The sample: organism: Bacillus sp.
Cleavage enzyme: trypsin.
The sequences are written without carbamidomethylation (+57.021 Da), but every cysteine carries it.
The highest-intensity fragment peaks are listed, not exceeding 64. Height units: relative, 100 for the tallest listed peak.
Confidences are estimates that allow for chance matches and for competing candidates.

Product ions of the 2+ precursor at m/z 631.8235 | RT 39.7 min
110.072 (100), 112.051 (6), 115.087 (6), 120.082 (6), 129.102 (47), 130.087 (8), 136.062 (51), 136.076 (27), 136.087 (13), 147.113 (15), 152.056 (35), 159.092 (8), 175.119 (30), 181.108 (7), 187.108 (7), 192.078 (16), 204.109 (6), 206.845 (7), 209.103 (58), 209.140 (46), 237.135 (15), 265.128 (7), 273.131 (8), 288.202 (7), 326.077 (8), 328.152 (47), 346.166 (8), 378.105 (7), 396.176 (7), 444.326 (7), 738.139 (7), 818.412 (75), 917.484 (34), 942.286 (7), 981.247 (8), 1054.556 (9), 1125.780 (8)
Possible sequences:
#1 AHHVGEWASLR | high
Molecular formula: C56H83N19O15 | Calculated mass: 1261.6316 Da | Mass error: +0.7 ppm | Matched intensity: 58% | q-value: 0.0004 | Neutral mass: 1261.632 Da
Annotated peaks:
- Imm-H, 110.072
- Imm-W, 159.092
- y1, 175.119
- a2, 181.108
- b2, 209.103
- int. HV-CO, 209.140
- int. HV, 237.135
- y2, 288.202
- b3-H2O, 328.152
- b3, 346.166
- y7, 818.412
- y8, 917.484
- y9, 1054.556